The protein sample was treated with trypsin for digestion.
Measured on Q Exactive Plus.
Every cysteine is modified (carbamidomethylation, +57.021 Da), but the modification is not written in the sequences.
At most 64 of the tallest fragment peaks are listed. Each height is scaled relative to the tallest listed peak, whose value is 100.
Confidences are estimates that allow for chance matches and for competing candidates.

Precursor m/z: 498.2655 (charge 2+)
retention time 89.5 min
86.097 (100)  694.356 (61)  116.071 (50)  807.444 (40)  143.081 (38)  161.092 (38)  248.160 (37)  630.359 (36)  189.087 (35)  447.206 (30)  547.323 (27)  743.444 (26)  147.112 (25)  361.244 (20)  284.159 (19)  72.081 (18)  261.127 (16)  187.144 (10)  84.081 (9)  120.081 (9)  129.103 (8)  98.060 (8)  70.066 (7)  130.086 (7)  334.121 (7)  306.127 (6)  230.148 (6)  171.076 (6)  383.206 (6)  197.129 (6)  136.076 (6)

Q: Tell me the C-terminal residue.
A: That is lysine (K).

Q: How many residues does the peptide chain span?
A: 8 amino acid residues.

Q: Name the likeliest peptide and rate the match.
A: STIM[Oxidation]WLTK
Probability: 99%

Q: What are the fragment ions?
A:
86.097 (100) [imm L/I]  694.356 (61) [y5]  116.071 (50) [?]  807.444 (40) [y6]  143.081 (38) [?]  161.092 (38) [a2]  248.160 (37) [y2]  630.359 (36) [y5-CH4SO]  189.087 (35) [b2]  447.206 (30) [internal IM[Oxidation]W]  547.323 (27) [y4]  743.444 (26) [y6-CH4SO]  147.112 (25) [y1]  361.244 (20) [y3]  284.159 (19) [b3-H2O]  72.081 (18) [?]  261.127 (16) [internal IM[Oxidation]]  187.144 (10) [?]  84.081 (9) [imm K-NH3]  120.081 (9) [?]  129.103 (8) [y1-H2O]  98.060 (8) [?]  70.066 (7) [?]  130.086 (7) [y1-NH3]  334.121 (7) [internal M[Oxidation]W]  306.127 (6) [internal M[Oxidation]W-CO]  230.148 (6) [y2-H2O]  171.076 (6) [b2-H2O]  383.206 (6) [?]  197.129 (6) [?]  136.076 (6) [?]

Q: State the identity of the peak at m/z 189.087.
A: The signal at m/z 189.087 is annotated b2: the first 2 residues (ST), charge 1+.

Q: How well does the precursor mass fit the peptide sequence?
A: m/z calculated: 498.2652. Resulting error: +0.7 ppm.

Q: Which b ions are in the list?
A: b2.

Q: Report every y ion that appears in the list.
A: y1, y2, y3, y4, y5 and y6.